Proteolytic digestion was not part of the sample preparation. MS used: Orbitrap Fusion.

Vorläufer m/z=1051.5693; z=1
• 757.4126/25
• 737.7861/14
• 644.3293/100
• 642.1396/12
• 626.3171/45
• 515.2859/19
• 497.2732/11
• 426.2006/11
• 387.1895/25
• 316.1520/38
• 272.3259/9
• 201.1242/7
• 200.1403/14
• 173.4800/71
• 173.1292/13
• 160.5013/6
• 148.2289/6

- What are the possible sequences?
  1) SLDAKEIYL	0.99

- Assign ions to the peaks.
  {"644.3293": "b6+", "626.3171": "b6-H2O+", "316.1520": "b3+", "387.1895": "b4+", "757.4126": "b7+", "515.2859": "b5+", "200.1403": "int AK", "173.1292": "a2+", "497.2732": "b5-H2O+", "201.1242": "b2+"}

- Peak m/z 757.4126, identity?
  m/z 757.4126 is due to b7+, that is, the first 7 residues (SLDAKEI), charge 1+.

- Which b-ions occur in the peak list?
  b2, b3, b4, b5, b6 and b7.